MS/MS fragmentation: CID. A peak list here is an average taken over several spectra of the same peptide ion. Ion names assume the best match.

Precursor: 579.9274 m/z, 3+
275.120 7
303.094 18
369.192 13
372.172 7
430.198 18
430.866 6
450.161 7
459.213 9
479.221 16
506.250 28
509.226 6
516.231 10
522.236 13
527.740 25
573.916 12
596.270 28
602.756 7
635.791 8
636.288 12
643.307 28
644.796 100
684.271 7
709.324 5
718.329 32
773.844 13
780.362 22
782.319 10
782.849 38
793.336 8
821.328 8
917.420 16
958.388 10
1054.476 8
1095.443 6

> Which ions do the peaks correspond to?
y3 +GHR at 369.192 | y4 +H at 506.250 | y5 +H at 643.307 | y6 +H at 780.362 | y7 +H at 917.420 | y7(2+) at 459.213 | y8 +H at 1054.476 | y8(2+) at 527.740 | y9(2+) +H at 596.270 | y10(2+) +P at 644.796 | y10(3+) at 430.198 | y11(2+) +F at 718.329 | y11(3+) at 479.221 | y12(2+) +E at 782.849 | y12(3+) at 522.236 | b2 +[Acetyl]-ME at 303.094 | b3 +F at 450.161 | b5 +PH at 684.271 | b6 +H at 821.328 | b7 +H at 958.388 | b8 +H at 1095.443 | b12(2+) at 782.319 | y10-NH3(2+) at 636.288 | y12-H2O(2+) at 773.844 | a6 at 793.336 | prec-H2O(3+) at 573.916 | internal-HH at 275.120 | internal-PHH at 372.172 | internal-PHHH at 509.226

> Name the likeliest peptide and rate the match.
[Acetyl]-MEFPHHHHHHGHR - confident